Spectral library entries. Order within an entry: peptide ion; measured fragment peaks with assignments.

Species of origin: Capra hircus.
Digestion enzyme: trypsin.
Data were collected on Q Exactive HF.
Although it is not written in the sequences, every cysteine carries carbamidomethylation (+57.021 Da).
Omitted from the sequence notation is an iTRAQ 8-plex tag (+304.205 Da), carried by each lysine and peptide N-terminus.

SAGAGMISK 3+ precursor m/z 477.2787
<peaks>
    104.053=51 <imm(M)>
    110.071=8
    129.066=4 <internal-AG>
    129.102=3
    130.087=3
    136.075=2
    139.087=4
    141.093=5
    141.104=3
    143.108=5
    145.100=7
    147.109=15
    149.116=4
    153.108=7
    159.104=3
    161.075=3
    163.112=3
    173.129=3 <internal-IS-28>
    175.119=2
    181.619=4
    201.123=2 <internal-IS>
    201.182=22
    203.184=16
    205.191=8
    215.122=3
    217.137=6
    219.192=15
    221.194=14
    223.139=4
    223.202=6
    227.415=2
    233.131=3
    251.649=2
    260.653=5
    269.676=3 <y(2)^2+>
    296.172=4
    302.154=3
    305.208=8 <tag ion>
    320.165=3
    324.683=3
    362.231=3
    374.230=10
    392.241=15 <b(1)>
    417.270=2
    433.264=3
    435.283=4 <a(2)>
    445.268=4 <b(2)-18>
    451.315=24 <y(1)>
    463.276=10 <b(2)>
    502.294=4 <b(3)-18>
    519.297=3
    520.298=35 <b(3)>
    537.341=3
    538.346=60 <y(2)>
    563.344=9 <a(4)>
    591.337=23 <b(4)>
    620.359=7 <a(5)>
    630.350=5 <b(5)-18>
    647.355=5
    648.357=100 <b(5)>
    651.426=12 <y(3)>
    703.402=2
    751.402=17 <a(6)>
    779.396=26 <b(6)>
</peaks>
Probability: 99%

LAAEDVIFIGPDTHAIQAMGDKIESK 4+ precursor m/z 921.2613
<peaks>
    110.071=38 <imm(H)>
    139.087=10
    141.093=14
    145.100=14
    147.108=22
    149.117=11
    157.098=6
    159.104=8
    163.111=12
    201.183=39
    203.184=33
    205.190=23
    209.103=7 <internal-HA>
    219.193=27
    221.195=21
    223.202=14
    227.420=9
    233.164=6
    239.114=7 <internal-TH>
    261.160=7 <y(2)-17^2+>
    305.208=22 <tag ion>
    310.152=8 <internal-THA>
    316.115=6
    390.296=7 <a(1)>
    402.721=10
    418.294=46 <b(1)>
    451.315=14 <y(1)>
    452.257=7
    480.220=5
    489.329=29 <b(2)>
    490.205=5
    508.214=7
    522.224=8 <internal-PDTHA>
    538.349=14 <y(2)>
    560.368=17 <b(3)>
    579.255=11
    606.890=10 <y(5)^2+>
    664.340=6
    667.386=13 <y(3)>
    689.410=13 <b(4)>
    692.340=9
    780.474=9 <y(4)>
    793.952=7 <y(9)^2+>
    803.435=5
    804.435=100 <b(5)>
    875.512=7 <a(6)>
    892.473=5 <b(14)^2+>
    903.505=85 <b(6)>
    905.499=5
    914.522=8 <y(11)^2+>
    928.492=7
    950.038=9 <y(12)^2+>
    1016.589=48 <b(7)>
    1018.567=6 <y(13)^2+>
    1069.080=5 <y(14)^2+>
    1135.657=6 <a(8)>
    1163.660=26 <b(8)>
    1164.647=8
    1165.627=5
    1203.645=5 <y(17)^2+>
    1276.731=11 <b(9)>
    1384.815=5 <y(7)>
    1515.852=5 <y(8)>
    2886.888=6
</peaks>
Probability: 99%

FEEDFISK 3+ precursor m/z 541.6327
<peaks>
    101.730=4
    102.055=17 <imm(E)>
    110.071=9
    129.103=6
    130.086=3
    134.633=3
    136.076=6
    136.204=4
    139.087=4
    141.092=5
    141.104=5
    143.103=4
    145.101=8
    147.109=14
    153.109=7
    159.105=5
    160.087=4
    171.312=4
    171.440=6
    171.510=5
    172.705=3
    175.120=8
    201.182=29
    203.183=21
    205.190=13
    219.192=23
    221.194=19
    223.201=14
    227.415=19
    233.133=4
    233.166=5
    235.109=7
    243.132=9
    249.998=5
    305.210=14 <tag ion>
    320.164=5
    424.284=8 <a(1)>
    451.315=37 <y(1)>
    452.276=32 <b(1)>
    480.705=4
    537.344=4
    538.346=68 <y(2)>
    581.315=22 <b(2)>
    598.381=6
    651.432=10 <y(3)>
    710.366=12 <b(3)>
    825.390=100 <b(4)>
    944.459=10 <a(5)>
    972.458=10 <b(5)>
    1051.379=4
</peaks>
Probability: 99%